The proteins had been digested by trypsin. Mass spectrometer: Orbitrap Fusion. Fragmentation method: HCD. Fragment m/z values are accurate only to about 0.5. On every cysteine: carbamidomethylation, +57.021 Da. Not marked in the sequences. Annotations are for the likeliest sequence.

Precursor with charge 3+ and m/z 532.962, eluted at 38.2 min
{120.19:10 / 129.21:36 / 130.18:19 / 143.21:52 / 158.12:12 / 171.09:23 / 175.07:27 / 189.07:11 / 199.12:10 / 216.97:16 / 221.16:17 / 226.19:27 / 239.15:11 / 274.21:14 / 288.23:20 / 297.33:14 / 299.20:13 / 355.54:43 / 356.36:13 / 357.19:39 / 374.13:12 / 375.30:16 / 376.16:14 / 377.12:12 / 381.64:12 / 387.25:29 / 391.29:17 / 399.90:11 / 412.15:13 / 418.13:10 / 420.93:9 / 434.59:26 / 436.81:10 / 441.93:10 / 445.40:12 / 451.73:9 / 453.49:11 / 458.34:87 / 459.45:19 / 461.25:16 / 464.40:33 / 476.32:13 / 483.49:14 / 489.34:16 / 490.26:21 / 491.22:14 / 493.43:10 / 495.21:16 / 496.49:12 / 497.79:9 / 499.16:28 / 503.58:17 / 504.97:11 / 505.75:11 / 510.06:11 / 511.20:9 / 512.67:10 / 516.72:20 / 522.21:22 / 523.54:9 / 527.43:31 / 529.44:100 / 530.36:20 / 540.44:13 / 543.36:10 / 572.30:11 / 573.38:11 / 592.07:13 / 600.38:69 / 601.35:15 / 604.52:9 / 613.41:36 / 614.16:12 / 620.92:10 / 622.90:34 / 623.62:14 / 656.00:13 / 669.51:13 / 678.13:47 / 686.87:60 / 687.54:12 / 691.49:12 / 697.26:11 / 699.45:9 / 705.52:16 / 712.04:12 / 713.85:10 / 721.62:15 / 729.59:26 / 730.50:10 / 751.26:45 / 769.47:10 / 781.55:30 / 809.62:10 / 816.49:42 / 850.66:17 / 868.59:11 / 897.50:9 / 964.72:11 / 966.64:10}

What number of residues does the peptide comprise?
It has 16 residues.

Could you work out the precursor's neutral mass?
1595.864 Da, where the mass equals 3 times (m/z − 1.00728).

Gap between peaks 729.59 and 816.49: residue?
The distance between the peaks is 86.90, which fits the residue mass of serine (S), 87.03.

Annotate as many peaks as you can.
y5 at 529.44, y4 at 458.34, y6 at 600.38, a2 at 143.21, y8 at 816.49, b6 at 613.41, b8 at 781.55, y3 at 387.25, y1 at 175.07, y7 at 729.59, b2 at 171.09, y5+i at 530.36, y4+i at 459.45, b8²⁺ at 391.29, y6+i at 601.35, y2 at 274.21, b3 at 299.20, b15²⁺ at 712.04, b9 at 868.59, y7+i at 730.50, y14²⁺ at 713.85

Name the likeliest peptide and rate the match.
GIQKGEPASEAAALVR
Conf.: 0.99

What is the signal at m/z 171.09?
m/z 171.09 = b2; the first 2 residues (GI), charge 1+.

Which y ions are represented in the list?
y1, y2, y3, y4, y5, y6, y7, y8 and y14.